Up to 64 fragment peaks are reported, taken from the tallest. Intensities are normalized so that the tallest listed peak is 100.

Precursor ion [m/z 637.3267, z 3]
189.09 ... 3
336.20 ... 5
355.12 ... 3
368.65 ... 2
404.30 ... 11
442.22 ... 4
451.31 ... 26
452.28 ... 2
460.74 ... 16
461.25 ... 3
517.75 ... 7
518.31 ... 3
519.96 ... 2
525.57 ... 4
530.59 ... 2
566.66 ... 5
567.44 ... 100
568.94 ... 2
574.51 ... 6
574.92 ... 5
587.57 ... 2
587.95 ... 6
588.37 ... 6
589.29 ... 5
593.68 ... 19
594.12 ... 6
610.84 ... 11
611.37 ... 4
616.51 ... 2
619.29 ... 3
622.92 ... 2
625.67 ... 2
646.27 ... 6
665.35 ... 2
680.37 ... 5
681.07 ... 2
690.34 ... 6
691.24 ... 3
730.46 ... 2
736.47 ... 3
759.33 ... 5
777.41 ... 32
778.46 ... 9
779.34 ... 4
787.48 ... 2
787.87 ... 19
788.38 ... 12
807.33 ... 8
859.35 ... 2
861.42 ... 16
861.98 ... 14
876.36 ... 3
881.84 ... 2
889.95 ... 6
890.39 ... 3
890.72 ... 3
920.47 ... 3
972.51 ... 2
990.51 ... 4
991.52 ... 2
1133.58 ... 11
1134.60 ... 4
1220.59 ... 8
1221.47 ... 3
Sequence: (tmtpro)-EAC(cam)AALNVSPQEFGL (99%)
Intensity explained: 62%; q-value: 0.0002; From protein: Putative tellurium resistance protein (KY5_7943c, A0A291QML5); Organism: Streptomyces formicae; Precursor neutral mass: 1908.958 Da
Assigned peaks: 189.09: y2, 336.20: y3, 404.30: b5^2, 460.74: b6^2, 517.75: b7^2, 567.44: b8^2, 610.84: b9^2, 665.35: b3, 690.34: y6, 691.24: y6 13C, 736.47: b4, 759.33: y7-H2O, 777.41: y7, 778.46: y7 13C, 787.87: b12^2, 807.33: b5, 861.42: b13^2, 876.36: y8, 889.95: b14^2, 920.47: b6, 990.51: y9, 991.52: y9 13C, 1133.58: b8, 1134.60: b8 13C, 1220.59: b9, 1221.47: b9 13C

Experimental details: The sample comes from Streptomyces formicae. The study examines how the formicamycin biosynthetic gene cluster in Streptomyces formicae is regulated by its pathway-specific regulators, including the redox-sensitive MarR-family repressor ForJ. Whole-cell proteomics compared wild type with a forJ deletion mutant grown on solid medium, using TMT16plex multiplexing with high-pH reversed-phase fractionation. Sample details: material: whole-cell biomass; medium: SFM agar; time: 5 days growth. Cleavage enzyme: trypsin. Spectra from Orbitrap Eclipse, fragmentation method CID. Fragment masses are of low resolution, good to about 0.5 m/z.